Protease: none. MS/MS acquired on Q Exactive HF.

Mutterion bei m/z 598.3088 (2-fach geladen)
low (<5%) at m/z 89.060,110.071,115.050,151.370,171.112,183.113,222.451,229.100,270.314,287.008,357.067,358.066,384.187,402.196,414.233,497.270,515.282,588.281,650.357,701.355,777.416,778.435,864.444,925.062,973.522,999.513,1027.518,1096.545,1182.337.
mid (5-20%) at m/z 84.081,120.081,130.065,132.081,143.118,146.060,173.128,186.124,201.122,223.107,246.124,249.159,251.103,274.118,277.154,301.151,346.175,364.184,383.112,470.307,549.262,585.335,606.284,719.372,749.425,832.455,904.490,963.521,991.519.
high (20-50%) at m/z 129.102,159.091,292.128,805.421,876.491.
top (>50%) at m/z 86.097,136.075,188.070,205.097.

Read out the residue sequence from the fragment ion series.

Precursor: m/z 598.3088; charge: 2+; neutral mass: 1194.603 Da.

Start at 19.018 (water plus a proton) and follow the y series from the C-terminus:
y1 205.097: +186.079 = W
y2 292.128: +87.031 = S
y? 1096.545: +804.417 = an unassigned stretch
Remainder from the last y ion to MH+: 99.07 = V

For the b series, read from the N-terminus and start from a proton (1.007):
b2 201.122: +200.115 = possibly L/I + S, or T + V
b4 470.307: +269.185 = possibly L/I + R
b5 585.335: +115.028 = D
b7 805.421: +220.086 = possibly G + Y
b8 904.490: +99.069 = V
b9 991.519: +87.029 = S
(MH+ - H2O) less the final b ion: 186.08 = W

The complement of y 1096.545 lies 101.05 from b 201.122: T

What the steps support is VT<gap 269.185>D<gap 220.086>VSW; they leave the rest open.

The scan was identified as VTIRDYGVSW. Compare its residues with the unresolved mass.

The gap of 269.185 is IR, calculated 269.185.
The gap of 220.086 is YG, calculated 220.085.
The peptide's calculated mass is 1194.603 Da.

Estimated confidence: 98%
What each peak is: [(136.075, "imm Y"), (205.097, "y1"), (86.097, "imm L/I"), (876.491, "a8"), (292.128, "y2"), (805.421, "b7"), (159.091, "imm W"), (173.128, "a2"), (904.490, "b8"), (201.122, "b2"), (963.521, "a9"), (991.519, "b9"), (470.307, "b4"), (585.335, "b5"), (274.118, "y2-H2O"), (1096.545, "y9"), (183.113, "b2-H2O")]